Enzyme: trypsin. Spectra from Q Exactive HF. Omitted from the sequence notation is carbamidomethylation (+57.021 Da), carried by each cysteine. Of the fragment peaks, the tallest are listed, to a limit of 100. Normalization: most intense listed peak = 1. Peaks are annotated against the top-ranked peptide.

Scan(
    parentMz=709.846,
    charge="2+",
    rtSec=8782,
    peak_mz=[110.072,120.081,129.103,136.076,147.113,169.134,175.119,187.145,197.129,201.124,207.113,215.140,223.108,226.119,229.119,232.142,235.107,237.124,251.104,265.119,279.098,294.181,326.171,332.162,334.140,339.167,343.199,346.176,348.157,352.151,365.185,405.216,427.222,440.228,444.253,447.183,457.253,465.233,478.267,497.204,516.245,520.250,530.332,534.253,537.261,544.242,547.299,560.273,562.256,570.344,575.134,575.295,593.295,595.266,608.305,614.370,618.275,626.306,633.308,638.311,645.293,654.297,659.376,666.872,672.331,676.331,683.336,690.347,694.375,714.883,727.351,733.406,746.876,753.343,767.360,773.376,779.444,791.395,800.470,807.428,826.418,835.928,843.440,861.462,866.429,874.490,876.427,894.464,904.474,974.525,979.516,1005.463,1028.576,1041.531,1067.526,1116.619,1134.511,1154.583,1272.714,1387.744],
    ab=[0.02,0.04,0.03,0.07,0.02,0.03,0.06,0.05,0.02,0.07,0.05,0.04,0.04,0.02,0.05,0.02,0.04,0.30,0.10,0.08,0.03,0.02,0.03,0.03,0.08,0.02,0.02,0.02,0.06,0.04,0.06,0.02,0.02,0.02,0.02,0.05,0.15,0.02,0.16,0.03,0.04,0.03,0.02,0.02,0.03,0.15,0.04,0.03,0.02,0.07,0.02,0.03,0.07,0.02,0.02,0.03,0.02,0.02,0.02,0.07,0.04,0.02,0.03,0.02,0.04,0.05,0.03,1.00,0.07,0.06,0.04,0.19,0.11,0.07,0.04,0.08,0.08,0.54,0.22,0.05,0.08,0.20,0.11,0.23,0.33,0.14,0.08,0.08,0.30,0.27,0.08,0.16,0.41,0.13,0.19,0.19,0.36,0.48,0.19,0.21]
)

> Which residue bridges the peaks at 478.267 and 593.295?
A gap of 115.028 fits aspartate (D), residue mass 115.027.

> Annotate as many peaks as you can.
y1-H2O 129.103, imm Y 136.076, y1 147.113, a2 237.124, b2 265.119, int. PDL 326.171, b3-H2O 334.140, y2-NH3 348.157, b3 352.151, y2 365.185, int. LTPD 427.222, int. SYLT 465.233, y3 478.267, b4-H2O 497.204, int. PDLW[Dioxidation] 544.242, y4 593.295, y5-H2O 672.331, y5 690.347, y6 791.395, y7 904.474, y9 1154.583

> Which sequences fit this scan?
1) TYSYLTPDLW[Dioxidation]K, probable, 90%

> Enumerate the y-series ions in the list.
y1, y2, y3, y4, y5, y6, y7 and y9.

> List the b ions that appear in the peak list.
b2 and b3.